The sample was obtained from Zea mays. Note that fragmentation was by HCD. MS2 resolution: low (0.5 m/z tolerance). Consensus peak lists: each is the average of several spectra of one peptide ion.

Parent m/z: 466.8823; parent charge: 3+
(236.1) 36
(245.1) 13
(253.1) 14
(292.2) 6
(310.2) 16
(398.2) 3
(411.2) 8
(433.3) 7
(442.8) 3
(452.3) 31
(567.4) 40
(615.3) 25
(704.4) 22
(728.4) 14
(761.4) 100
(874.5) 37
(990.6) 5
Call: DFDFLGHDSAFK
Confidence: probable
Lower-ranked matches: none
Modifications: none; Chemical formula: C65H87N15O20; Calculated monoisotopic mass: 1397.6252 Da; Intensity explained: 65%; Backbone bonds with an ion: 5 of 11
Peaks accounted for: 452.3 = y4, 567.4 = y5, 704.4 = y6, 761.4 = y7, 874.5 = y8, 292.2 = y8(3+), 245.1 = b2-H2O